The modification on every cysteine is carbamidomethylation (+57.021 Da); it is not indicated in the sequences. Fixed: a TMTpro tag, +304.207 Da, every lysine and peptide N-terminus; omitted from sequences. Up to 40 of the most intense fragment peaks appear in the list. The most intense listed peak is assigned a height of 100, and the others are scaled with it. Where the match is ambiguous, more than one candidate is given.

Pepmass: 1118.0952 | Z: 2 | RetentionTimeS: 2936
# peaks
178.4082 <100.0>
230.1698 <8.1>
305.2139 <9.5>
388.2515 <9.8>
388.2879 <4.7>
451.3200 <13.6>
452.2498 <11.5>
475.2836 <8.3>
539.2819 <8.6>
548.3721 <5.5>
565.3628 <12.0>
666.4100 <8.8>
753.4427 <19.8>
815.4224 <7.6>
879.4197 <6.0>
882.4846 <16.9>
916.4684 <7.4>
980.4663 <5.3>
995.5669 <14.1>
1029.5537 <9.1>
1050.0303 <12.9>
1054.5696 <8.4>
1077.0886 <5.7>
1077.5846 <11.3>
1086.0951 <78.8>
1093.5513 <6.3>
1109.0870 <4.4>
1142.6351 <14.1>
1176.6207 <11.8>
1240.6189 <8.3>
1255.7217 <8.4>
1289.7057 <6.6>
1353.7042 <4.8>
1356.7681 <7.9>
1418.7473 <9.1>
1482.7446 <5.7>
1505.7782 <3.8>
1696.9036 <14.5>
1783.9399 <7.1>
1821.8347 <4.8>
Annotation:
451.3200 y(1)
565.3628 y(2)
666.4100 y(3)
753.4427 y(4)
882.4846 y(5)
995.5669 y(6)
1142.6351 y(7)
1255.7217 y(8)
1356.7681 y(9)
1696.9036 y(12)
1783.9399 y(13)
452.2498 b(1)
539.2819 b(2)
879.4197 b(5)
980.4663 b(6)
1093.5513 b(7)
1240.6189 b(8)
1353.7042 b(9)
1482.7446 b(10)
475.2836 b(2)-CH4SO
815.4224 b(5)-CH4SO
916.4684 b(6)-CH4SO
1029.5537 b(7)-CH4SO
1176.6207 b(8)-CH4SO
1289.7057 b(9)-CH4SO
1418.7473 b(10)-CH4SO
1505.7782 b(11)-CH4SO
1086.0951 precursor-CH4SO^2
1109.0870 precursor-H2O^2
305.2139 cleaved tag
Proposed sequence: M[Oxidation]SPNETLFLESTNK, probability 99%
Theoretical neutral mass: 2234.1750 Da; Precursor mass error: +0.4 ppm; Bonds covered: 11 of 13; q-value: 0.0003; Stretches of unproven order: P3-E5

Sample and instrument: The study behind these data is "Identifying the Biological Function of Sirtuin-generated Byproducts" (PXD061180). The sample was obtained from Homo sapiens. enzyme=trypsin. How were the spectra acquired? On Orbitrap Fusion Lumos, using HCD.